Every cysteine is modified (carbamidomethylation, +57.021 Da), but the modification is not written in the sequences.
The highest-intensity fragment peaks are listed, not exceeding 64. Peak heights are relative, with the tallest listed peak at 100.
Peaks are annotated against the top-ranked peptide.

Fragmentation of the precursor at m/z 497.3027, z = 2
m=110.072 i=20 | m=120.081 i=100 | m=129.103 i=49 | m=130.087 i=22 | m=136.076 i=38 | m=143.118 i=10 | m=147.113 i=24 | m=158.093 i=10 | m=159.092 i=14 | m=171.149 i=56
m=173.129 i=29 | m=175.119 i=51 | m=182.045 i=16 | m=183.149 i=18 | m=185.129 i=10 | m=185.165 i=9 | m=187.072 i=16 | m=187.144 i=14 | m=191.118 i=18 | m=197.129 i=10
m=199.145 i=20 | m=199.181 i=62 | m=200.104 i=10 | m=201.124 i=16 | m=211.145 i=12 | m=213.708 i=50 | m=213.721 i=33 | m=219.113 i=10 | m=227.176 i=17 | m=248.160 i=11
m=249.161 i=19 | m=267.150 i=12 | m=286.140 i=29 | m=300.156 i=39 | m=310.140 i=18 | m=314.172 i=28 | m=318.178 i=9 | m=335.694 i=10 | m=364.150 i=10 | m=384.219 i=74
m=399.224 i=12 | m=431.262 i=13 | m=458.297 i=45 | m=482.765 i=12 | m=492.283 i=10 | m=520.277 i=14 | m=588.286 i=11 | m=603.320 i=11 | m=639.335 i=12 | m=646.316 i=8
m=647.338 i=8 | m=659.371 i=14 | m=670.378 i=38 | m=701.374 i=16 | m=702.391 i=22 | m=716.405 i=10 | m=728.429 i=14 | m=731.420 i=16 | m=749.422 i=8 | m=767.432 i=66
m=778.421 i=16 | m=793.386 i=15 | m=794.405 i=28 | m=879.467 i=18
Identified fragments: 384.219 (y7(2+)), 767.432 (y7), 199.181 (a2), 129.103 (y1-18), 458.297 (y4), 670.378 (y6), 147.113 (y1), 130.087 (y1-17), 310.140 (internal-PPD), 227.176 (b2), 520.277 (internal-PPDPI), 728.429 (b7-18), 248.160 (y2), 335.694 (y6(2+)), 749.422 (y7-18)
Likeliest peptide: IIPPDPITK, 99%
Mods: none
Elemental formula: C47H80N10O13
Share of listed intensity explained: 32%
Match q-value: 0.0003
Residues whose order the peaks leave open: P4-D5, P6-I7

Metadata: Conditions of this sample: material: SDS-PAGE gel band of immunoprecipitate; treatment: immunoprecipitation with monoclonal antibody; extract: antibody pull-down, in-gel digest. The peptides come from proteins digested with trypsin. Dissociation method: HCD.